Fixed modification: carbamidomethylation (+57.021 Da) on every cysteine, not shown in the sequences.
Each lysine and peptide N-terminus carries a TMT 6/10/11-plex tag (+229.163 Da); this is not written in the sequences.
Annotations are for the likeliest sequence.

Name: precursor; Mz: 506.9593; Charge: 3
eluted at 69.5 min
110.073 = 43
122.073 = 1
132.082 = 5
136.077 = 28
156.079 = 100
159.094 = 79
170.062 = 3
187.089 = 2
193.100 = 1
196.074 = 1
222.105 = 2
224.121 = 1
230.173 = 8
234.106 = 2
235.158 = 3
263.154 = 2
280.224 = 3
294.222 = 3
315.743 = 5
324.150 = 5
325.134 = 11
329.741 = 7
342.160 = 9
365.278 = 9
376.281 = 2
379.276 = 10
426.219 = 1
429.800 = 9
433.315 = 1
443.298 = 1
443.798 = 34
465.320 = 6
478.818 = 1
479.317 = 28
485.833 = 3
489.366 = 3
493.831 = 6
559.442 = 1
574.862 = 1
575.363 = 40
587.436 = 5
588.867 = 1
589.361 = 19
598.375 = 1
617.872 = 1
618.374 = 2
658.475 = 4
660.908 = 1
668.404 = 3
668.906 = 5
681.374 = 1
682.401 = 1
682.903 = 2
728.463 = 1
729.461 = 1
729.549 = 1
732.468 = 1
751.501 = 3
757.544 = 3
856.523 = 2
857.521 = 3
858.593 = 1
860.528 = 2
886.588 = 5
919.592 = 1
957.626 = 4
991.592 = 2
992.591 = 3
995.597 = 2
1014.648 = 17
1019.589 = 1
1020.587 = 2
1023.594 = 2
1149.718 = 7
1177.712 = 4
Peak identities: 156.079: y1, 342.160: y2, 587.436: b1, 294.222: b1++, 658.475: b2, 329.741: b2++, 757.544: b3, 379.276: b3++, 886.588: b4, 443.798: b4++, 957.626: b5, 479.317: b5++, 1014.648: b6, 1177.712: b7, 589.361: b7++, 682.401: b8++, 324.150: y2-H2O, 559.442: a1, 729.549: a3, 858.593: a4, 1149.718: a7, 110.073: imm(H), 136.077: imm(Y), 159.094: imm(W), 230.173: whole tag, 682.903: b8++ M+1
Proposed peptide: KAVEAGYWH
Confidence: 99%
Formula: C66[13C]8H109N15[15N]2O17 | Monoisotopic mass: 1517.8396 Da | Error: +10.8 ppm | Backbone bonds with an ion: 8 of 8 | Neutral mass: 1517.856 Da | Order taken from the database: none

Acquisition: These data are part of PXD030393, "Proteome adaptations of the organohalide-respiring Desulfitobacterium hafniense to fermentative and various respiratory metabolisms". Material from Desulfitobacterium hafniense DCB-2 was analysed. Conditions of this sample: strain: DCB-2; material: cells; extract: OFF-Gel peptide fraction; fraction: 10. Proteins were subjected to digestion with trypsin. These are HCD spectra acquired on Orbitrap Fusion Lumos.